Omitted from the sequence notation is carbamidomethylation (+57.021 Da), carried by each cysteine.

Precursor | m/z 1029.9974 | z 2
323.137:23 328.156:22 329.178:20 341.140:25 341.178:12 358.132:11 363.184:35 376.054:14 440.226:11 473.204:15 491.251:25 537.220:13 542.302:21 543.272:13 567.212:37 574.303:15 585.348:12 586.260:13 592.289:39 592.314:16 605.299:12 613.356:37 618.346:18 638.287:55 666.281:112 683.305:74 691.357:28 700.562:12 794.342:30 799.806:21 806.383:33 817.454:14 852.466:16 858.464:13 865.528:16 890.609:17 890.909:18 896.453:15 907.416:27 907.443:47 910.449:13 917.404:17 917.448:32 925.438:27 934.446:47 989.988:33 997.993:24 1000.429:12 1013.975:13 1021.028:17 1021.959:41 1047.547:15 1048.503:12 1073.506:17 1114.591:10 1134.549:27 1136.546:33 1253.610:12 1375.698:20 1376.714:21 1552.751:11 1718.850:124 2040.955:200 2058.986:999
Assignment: EPNPM(ox)VQLSIQDVTQESK
Estimated confidence: 99%
Mods: oxidation on M5
Formula: C86H143N23O33S
Theoretical neutral mass: 2057.9939 Da
Error: -6.6 ppm
Intensity explained: 58%
Bond coverage: 8 of 17
From protein: Extended synaptotagmin-1 (ESYT1, A0AAF6DMB5)
Position in protein: 512-529
Organism: Bos taurus
Measured neutral mass: 2057.980 Da
Residues whose order the peaks leave open: E1-N3, P4-V6, Q7-L8, S9-I10, T14-Q15, E16-K18
Peak annotations: 2058.986 (p), 1718.850 (y15), 666.281 (b6-H2O), 934.446 (y8), 592.289 (y5), 363.184 (y3), 806.383 (y7), 794.342 (b7-H2O), 691.357 (y6), 1134.549 (y10), 925.438 (b8), 341.140 (b3), 997.993 (p-CH4SO++), 1376.714 (y12 iso1), 329.178 (int(QLS)), 1375.698 (y12), 1253.610 (b11)

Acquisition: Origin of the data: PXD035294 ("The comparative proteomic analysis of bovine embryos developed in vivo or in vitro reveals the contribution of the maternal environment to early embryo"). The sample under study is from Bos taurus. The study compares the proteome of bovine embryos developed in vivo (recovered from superovulated, inseminated donors) with embryos produced in vitro, to assess the maternal contribution to early development. Pools of 4 grade-1 embryos at five stages (4-6 cell, 8-12 cell, morula, compact morula, blastocyst) were analysed by label-free quantitative nanoLC-MS/MS, with 3-4 pools per origin and stage. Proteins were digested with trypsin. Data were collected on timsTOF.